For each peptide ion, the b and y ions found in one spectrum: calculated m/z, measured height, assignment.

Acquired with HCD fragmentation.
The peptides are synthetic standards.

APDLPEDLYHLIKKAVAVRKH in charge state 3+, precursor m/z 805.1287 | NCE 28
1) m/z=156.077 | int=17 | id=y1
2) m/z=169.097 | int=4 | id=b2
3) m/z=284.124 | int=24 | id=b3
4) m/z=397.208 | int=18 | id=b4
5) m/z=440.273 | int=1 | id=y3
6) m/z=454.793 | int=2 | id=y8^2
7) m/z=518.841 | int=1 | id=y9^2
8) m/z=575.383 | int=1 | id=y10^2
9) m/z=576.272 | int=3 | id=b10^2
10) m/z=610.378 | int=2 | id=y5
11) m/z=631.925 | int=2 | id=y11^2
12) m/z=632.814 | int=2 | id=b11^2
13) m/z=689.356 | int=1 | id=b12^2
14) m/z=700.454 | int=2 | id=y12^2
15) m/z=709.447 | int=3 | id=y6
16) m/z=780.484 | int=4 | id=y7
17) m/z=781.986 | int=2 | id=y13^2
18) m/z=817.451 | int=3 | id=b14^2
19) m/z=838.528 | int=4 | id=y14^2
20) m/z=852.970 | int=2 | id=b15^2
21) m/z=896.041 | int=4 | id=y15^2
22) m/z=902.504 | int=1 | id=b16^2
23) m/z=908.579 | int=3 | id=y8
24) m/z=960.562 | int=5 | id=y16^2
25) m/z=1009.089 | int=100 | id=y17^2
26) m/z=1036.674 | int=2 | id=y9
27) m/z=1065.631 | int=7 | id=y18^2
28) m/z=1123.144 | int=12 | id=y19^2
29) m/z=1129.655 | int=3 | id=b20^2
30) m/z=1149.758 | int=2 | id=y10
31) m/z=1264.621 | int=2 | id=b11

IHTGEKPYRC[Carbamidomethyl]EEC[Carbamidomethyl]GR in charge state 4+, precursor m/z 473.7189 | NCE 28
1) m/z=175.119 | int=1 | id=y1
2) m/z=196.589 | int=1 | id=y3^2
3) m/z=232.140 | int=1 | id=y2
4) m/z=251.150 | int=25 | id=b2
5) m/z=333.682 | int=1 | id=b6^2
6) m/z=352.198 | int=3 | id=b3
7) m/z=382.208 | int=1 | id=b7^2
8) m/z=392.171 | int=5 | id=y3
9) m/z=409.219 | int=1 | id=b4
10) m/z=409.506 | int=36 | id=y9^3
11) m/z=414.873 | int=1 | id=b10^3
12) m/z=452.205 | int=4 | id=y10^3
13) m/z=457.887 | int=1 | id=b11^3
14) m/z=483.698 | int=3 | id=y7^2
15) m/z=500.902 | int=1 | id=b12^3
16) m/z=514.226 | int=10 | id=y12^3
17) m/z=521.214 | int=2 | id=y4
18) m/z=538.262 | int=8 | id=b5
19) m/z=547.908 | int=100 | id=y13^3
20) m/z=565.229 | int=13 | id=y8^2
21) m/z=573.252 | int=1 | id=b14^3
22) m/z=593.595 | int=47 | id=y14^3
23) m/z=613.756 | int=90 | id=y9^2
24) m/z=650.256 | int=1 | id=y5
25) m/z=666.357 | int=2 | id=b6
26) m/z=677.803 | int=5 | id=y10^2
27) m/z=742.324 | int=2 | id=y11^2
28) m/z=770.835 | int=4 | id=y12^2
29) m/z=810.287 | int=1 | id=y6
30) m/z=821.359 | int=3 | id=y13^2

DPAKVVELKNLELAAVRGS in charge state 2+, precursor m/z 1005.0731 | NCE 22
1) m/z=284.124 | int=3 | id=b3
2) m/z=319.172 | int=3 | id=y3
3) m/z=412.219 | int=6 | id=b4
4) m/z=418.241 | int=2 | id=y4
5) m/z=489.278 | int=4 | id=y5
6) m/z=511.287 | int=8 | id=b5
7) m/z=560.315 | int=3 | id=y6
8) m/z=610.356 | int=7 | id=b6
9) m/z=673.399 | int=6 | id=y7
10) m/z=739.398 | int=3 | id=b7
11) m/z=802.442 | int=2 | id=y8
12) m/z=852.483 | int=7 | id=b8
13) m/z=863.515 | int=2 | id=y16^2
14) m/z=899.033 | int=7 | id=y17^2
15) m/z=915.526 | int=3 | id=y9
16) m/z=924.041 | int=6 | id=b17^2
17) m/z=947.560 | int=100 | id=y18^2
18) m/z=980.578 | int=8 | id=b9
19) m/z=1029.569 | int=11 | id=y10
20) m/z=1157.664 | int=6 | id=y11
21) m/z=1207.704 | int=2 | id=b11
22) m/z=1270.748 | int=3 | id=y12
23) m/z=1336.747 | int=2 | id=b12
24) m/z=1399.790 | int=2 | id=y13

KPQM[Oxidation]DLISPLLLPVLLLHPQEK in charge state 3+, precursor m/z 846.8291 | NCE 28
1) m/z=147.113 | int=3 | id=y1
2) m/z=465.242 | int=4 | id=b8^2
3) m/z=489.293 | int=3 | id=y8^2
4) m/z=501.267 | int=23 | id=y4
5) m/z=513.768 | int=13 | id=b9^2
6) m/z=570.310 | int=30 | id=b10^2
7) m/z=587.353 | int=82 | id=y10^2
8) m/z=626.852 | int=37 | id=b11^2
9) m/z=638.326 | int=17 | id=y5
10) m/z=643.895 | int=14 | id=y11^2
11) m/z=683.394 | int=16 | id=b12^2
12) m/z=731.921 | int=4 | id=b13^2
13) m/z=751.410 | int=12 | id=y6
14) m/z=781.455 | int=8 | id=b14^2
15) m/z=842.444 | int=15 | id=b7
16) m/z=864.494 | int=14 | id=y7
17) m/z=929.476 | int=11 | id=b8
18) m/z=977.578 | int=9 | id=y8
19) m/z=1019.610 | int=7 | id=b18^2
20) m/z=1019.619 | int=7 | id=y18^2
21) m/z=1076.646 | int=6 | id=y9
22) m/z=1139.613 | int=20 | id=b10
23) m/z=1173.699 | int=100 | id=y10
24) m/z=1252.697 | int=17 | id=b11
25) m/z=1286.783 | int=8 | id=y11
26) m/z=1365.781 | int=24 | id=b12

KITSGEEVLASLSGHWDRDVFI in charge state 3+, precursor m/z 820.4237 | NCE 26
1) m/z=132.102 | int=7 | id=y1
2) m/z=242.186 | int=21 | id=b2
3) m/z=279.170 | int=21 | id=y2
4) m/z=343.234 | int=5 | id=b3
5) m/z=544.270 | int=8 | id=y8^2
6) m/z=649.367 | int=6 | id=y5
7) m/z=658.359 | int=6 | id=b13^2
8) m/z=672.838 | int=5 | id=y11^2
9) m/z=716.354 | int=10 | id=y12^2
10) m/z=751.873 | int=7 | id=y13^2
11) m/z=755.399 | int=24 | id=b15^2
12) m/z=764.394 | int=9 | id=y6
13) m/z=808.415 | int=9 | id=y14^2
14) m/z=844.441 | int=8 | id=b8
15) m/z=848.439 | int=11 | id=b16^2
16) m/z=922.471 | int=8 | id=y16^2
17) m/z=950.473 | int=20 | id=y7
18) m/z=957.525 | int=10 | id=b9
19) m/z=986.992 | int=6 | id=y17^2
20) m/z=1015.503 | int=17 | id=y18^2
21) m/z=1041.516 | int=8 | id=b19^2
22) m/z=1059.019 | int=23 | id=y19^2
23) m/z=1087.532 | int=6 | id=y8
24) m/z=1091.050 | int=36 | id=b20^2
25) m/z=1109.542 | int=100 | id=y20^2
26) m/z=1115.594 | int=6 | id=b11
27) m/z=1144.553 | int=13 | id=y9
28) m/z=1164.585 | int=8 | id=b21^2
29) m/z=1166.084 | int=39 | id=y21^2
30) m/z=1231.585 | int=12 | id=y10

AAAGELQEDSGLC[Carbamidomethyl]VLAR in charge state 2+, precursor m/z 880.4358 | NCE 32
1) m/z=143.081 | int=23 | id=b2
2) m/z=175.119 | int=21 | id=y1
3) m/z=214.119 | int=14 | id=b3
4) m/z=246.156 | int=26 | id=y2
5) m/z=271.140 | int=15 | id=b4
6) m/z=359.240 | int=33 | id=y3
7) m/z=400.183 | int=33 | id=b5
8) m/z=438.242 | int=2 | id=y8^2
9) m/z=458.309 | int=15 | id=y4
10) m/z=513.267 | int=15 | id=b6
11) m/z=618.339 | int=32 | id=y5
12) m/z=624.306 | int=4 | id=y11^2
13) m/z=641.325 | int=6 | id=b7
14) m/z=680.848 | int=2 | id=y12^2
15) m/z=731.423 | int=11 | id=y6
16) m/z=745.369 | int=1 | id=y13^2
17) m/z=770.368 | int=3 | id=b8
18) m/z=788.445 | int=33 | id=y7
19) m/z=809.399 | int=1 | id=y15^2
20) m/z=875.477 | int=67 | id=y8
21) m/z=885.395 | int=2 | id=b9
22) m/z=990.504 | int=71 | id=y9
23) m/z=1029.448 | int=1 | id=b11
24) m/z=1119.546 | int=100 | id=y10
25) m/z=1142.532 | int=1 | id=b12
26) m/z=1247.605 | int=86 | id=y11
27) m/z=1360.689 | int=51 | id=y12
28) m/z=1489.732 | int=7 | id=y13
29) m/z=1546.753 | int=9 | id=y14
30) m/z=1617.790 | int=4 | id=y15

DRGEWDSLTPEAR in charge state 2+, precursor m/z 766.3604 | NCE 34
1) m/z=175.119 | int=49 | id=y1
2) m/z=246.156 | int=100 | id=y2
3) m/z=272.135 | int=15 | id=b2
4) m/z=329.157 | int=2 | id=b3
5) m/z=375.199 | int=2 | id=y3
6) m/z=423.672 | int=1 | id=b7^2
7) m/z=458.199 | int=15 | id=b4
8) m/z=472.251 | int=31 | id=y4
9) m/z=530.738 | int=3 | id=b9^2
10) m/z=573.299 | int=15 | id=y5
11) m/z=644.279 | int=15 | id=b5
12) m/z=686.383 | int=8 | id=y6
13) m/z=708.847 | int=78 | id=y12^2
14) m/z=759.306 | int=66 | id=b6
15) m/z=773.415 | int=84 | id=y7
16) m/z=846.338 | int=11 | id=b7
17) m/z=888.442 | int=20 | id=y8
18) m/z=959.422 | int=12 | id=b8
19) m/z=1060.469 | int=17 | id=b9
20) m/z=1074.521 | int=21 | id=y9
21) m/z=1203.564 | int=4 | id=y10
22) m/z=1260.585 | int=21 | id=y11
23) m/z=1286.565 | int=27 | id=b11
24) m/z=1357.602 | int=5 | id=b12

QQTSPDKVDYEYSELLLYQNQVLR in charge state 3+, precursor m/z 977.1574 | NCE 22
1) m/z=175.119 | int=18 | id=y1
2) m/z=257.124 | int=2 | id=b2
3) m/z=288.203 | int=16 | id=y2
4) m/z=358.172 | int=2 | id=b3
5) m/z=387.271 | int=11 | id=y3
6) m/z=445.204 | int=3 | id=b4
7) m/z=460.751 | int=2 | id=y7^2
8) m/z=515.330 | int=6 | id=y4
9) m/z=517.293 | int=6 | id=y8^2
10) m/z=573.835 | int=5 | id=y9^2
11) m/z=629.373 | int=30 | id=y5
12) m/z=630.377 | int=10 | id=y10^2
13) m/z=646.294 | int=3 | id=b11^2
14) m/z=727.825 | int=5 | id=b12^2
15) m/z=757.432 | int=40 | id=y6
16) m/z=771.341 | int=5 | id=b13^2
17) m/z=785.379 | int=2 | id=b7
18) m/z=835.863 | int=33 | id=b14^2
19) m/z=892.405 | int=63 | id=b15^2
20) m/z=920.495 | int=100 | id=y7
21) m/z=948.947 | int=58 | id=b16^2
22) m/z=1005.489 | int=29 | id=b17^2
23) m/z=1033.579 | int=56 | id=y8
24) m/z=1073.047 | int=2 | id=y17^2
25) m/z=1087.020 | int=8 | id=b18^2
26) m/z=1146.663 | int=20 | id=y9
27) m/z=1151.050 | int=4 | id=b19^2
28) m/z=1162.537 | int=2 | id=b10
29) m/z=1208.071 | int=2 | id=b20^2
30) m/z=1259.747 | int=7 | id=y10
31) m/z=1272.100 | int=4 | id=b21^2
32) m/z=1291.580 | int=4 | id=b11
33) m/z=1321.635 | int=5 | id=b22^2
34) m/z=1378.177 | int=4 | id=b23^2
35) m/z=1454.643 | int=3 | id=b12

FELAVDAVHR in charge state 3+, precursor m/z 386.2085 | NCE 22
1) m/z=156.593 | int=2 | id=y2^2
2) m/z=175.119 | int=9 | id=y1
3) m/z=206.127 | int=3 | id=y3^2
4) m/z=241.645 | int=9 | id=y4^2
5) m/z=277.118 | int=62 | id=b2
6) m/z=299.159 | int=10 | id=y5^2
7) m/z=312.178 | int=23 | id=y2
8) m/z=348.693 | int=37 | id=y6^2
9) m/z=384.212 | int=51 | id=y7^2
10) m/z=390.202 | int=8 | id=b3
11) m/z=411.246 | int=16 | id=y3
12) m/z=440.754 | int=100 | id=y8^2
13) m/z=461.239 | int=5 | id=b4
14) m/z=482.283 | int=22 | id=y4
15) m/z=505.275 | int=18 | id=y9^2
16) m/z=560.308 | int=1 | id=b5
17) m/z=597.310 | int=56 | id=y5
18) m/z=675.335 | int=2 | id=b6
19) m/z=696.379 | int=34 | id=y6
20) m/z=746.372 | int=1 | id=b7
21) m/z=767.416 | int=19 | id=y7

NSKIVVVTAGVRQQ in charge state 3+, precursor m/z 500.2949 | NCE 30
1) m/z=147.076 | int=31 | id=y1
2) m/z=202.082 | int=1 | id=b2
3) m/z=275.135 | int=1 | id=y2
4) m/z=294.167 | int=3 | id=y5^2
5) m/z=321.203 | int=3 | id=b6^2
6) m/z=329.685 | int=6 | id=y6^2
7) m/z=330.177 | int=4 | id=b3
8) m/z=370.737 | int=2 | id=b7^2
9) m/z=380.209 | int=4 | id=y7^2
10) m/z=421.261 | int=9 | id=b8^2
11) m/z=431.236 | int=19 | id=y3
12) m/z=443.261 | int=7 | id=b4
13) m/z=530.305 | int=16 | id=y4
14) m/z=587.326 | int=100 | id=y5
15) m/z=641.398 | int=53 | id=b6
16) m/z=658.363 | int=53 | id=y6
17) m/z=740.466 | int=16 | id=b7
18) m/z=759.411 | int=47 | id=y7
19) m/z=841.514 | int=4 | id=b8
20) m/z=858.479 | int=6 | id=y8

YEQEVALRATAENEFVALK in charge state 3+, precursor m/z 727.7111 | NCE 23
1) m/z=147.113 | int=3 | id=y1
2) m/z=260.197 | int=2 | id=y2
3) m/z=293.113 | int=32 | id=b2
4) m/z=331.234 | int=3 | id=y3
5) m/z=421.172 | int=10 | id=b3
6) m/z=430.302 | int=2 | id=y4
7) m/z=495.256 | int=4 | id=b8^2
8) m/z=510.772 | int=1 | id=y9^2
9) m/z=530.775 | int=4 | id=b9^2
10) m/z=550.214 | int=10 | id=b4
11) m/z=561.295 | int=1 | id=y10^2
12) m/z=577.371 | int=4 | id=y5
13) m/z=581.299 | int=6 | id=b10^2
14) m/z=616.817 | int=2 | id=b11^2
15) m/z=649.283 | int=6 | id=b5
16) m/z=674.865 | int=12 | id=y12^2
17) m/z=681.338 | int=4 | id=b12^2
18) m/z=706.413 | int=2 | id=y6
19) m/z=720.320 | int=4 | id=b6
20) m/z=731.407 | int=14 | id=y13^2
21) m/z=766.925 | int=49 | id=y14^2
22) m/z=802.881 | int=2 | id=b14^2
23) m/z=816.459 | int=37 | id=y15^2
24) m/z=820.456 | int=4 | id=y7
25) m/z=833.404 | int=2 | id=b7
26) m/z=876.415 | int=2 | id=b15^2
27) m/z=880.981 | int=48 | id=y16^2
28) m/z=925.950 | int=2 | id=b16^2
29) m/z=945.010 | int=100 | id=y17^2
30) m/z=949.499 | int=7 | id=y8
31) m/z=961.468 | int=3 | id=b17^2
32) m/z=989.505 | int=1 | id=b8
33) m/z=1009.531 | int=13 | id=y18^2
34) m/z=1018.010 | int=2 | id=b18^2
35) m/z=1020.536 | int=7 | id=y9
36) m/z=1060.542 | int=1 | id=b9
37) m/z=1121.584 | int=2 | id=y10
38) m/z=1161.590 | int=1 | id=b10
39) m/z=1192.621 | int=3 | id=y11

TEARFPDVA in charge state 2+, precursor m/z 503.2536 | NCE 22
1) m/z=189.123 | int=17 | id=y2
2) m/z=231.098 | int=35 | id=b2
3) m/z=302.135 | int=2 | id=b3
4) m/z=303.156 | int=1 | id=b5^2
5) m/z=304.150 | int=1 | id=y3
6) m/z=351.682 | int=2 | id=b6^2
7) m/z=401.203 | int=10 | id=y4
8) m/z=409.196 | int=46 | id=b7^2
9) m/z=452.730 | int=2 | id=y8^2
10) m/z=458.236 | int=7 | id=b4
11) m/z=458.730 | int=100 | id=b8^2
12) m/z=548.271 | int=4 | id=y5
13) m/z=605.304 | int=14 | id=b5
14) m/z=702.357 | int=1 | id=b6
15) m/z=704.373 | int=5 | id=y6
16) m/z=775.410 | int=50 | id=y7
17) m/z=817.384 | int=86 | id=b7
18) m/z=904.452 | int=3 | id=y8
19) m/z=916.452 | int=17 | id=b8

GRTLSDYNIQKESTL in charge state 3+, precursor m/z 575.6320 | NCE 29
1) m/z=132.102 | int=51 | id=y1
2) m/z=214.130 | int=3 | id=b2
3) m/z=233.150 | int=23 | id=y2
4) m/z=258.150 | int=4 | id=b5^2
5) m/z=315.178 | int=3 | id=b3
6) m/z=315.664 | int=4 | id=b6^2
7) m/z=320.182 | int=2 | id=y3
8) m/z=353.193 | int=3 | id=y6^2
9) m/z=397.196 | int=12 | id=b7^2
10) m/z=409.735 | int=9 | id=y7^2
11) m/z=428.262 | int=12 | id=b4
12) m/z=449.224 | int=2 | id=y4
13) m/z=454.217 | int=13 | id=b8^2
14) m/z=466.756 | int=1 | id=y8^2
15) m/z=510.759 | int=13 | id=b9^2
16) m/z=515.294 | int=13 | id=b5
17) m/z=548.288 | int=1 | id=y9^2
18) m/z=574.788 | int=1 | id=b10^2
19) m/z=577.319 | int=40 | id=y5
20) m/z=630.321 | int=100 | id=b6
21) m/z=638.836 | int=1 | id=b11^2
22) m/z=703.357 | int=12 | id=b12^2
23) m/z=705.378 | int=49 | id=y6
24) m/z=746.873 | int=12 | id=b13^2
25) m/z=793.384 | int=39 | id=b7
26) m/z=797.397 | int=6 | id=b14^2
27) m/z=818.462 | int=18 | id=y7
28) m/z=907.427 | int=76 | id=b8
29) m/z=932.505 | int=6 | id=y8
30) m/z=1020.511 | int=13 | id=b9
31) m/z=1148.569 | int=15 | id=b10
32) m/z=1276.664 | int=1 | id=b11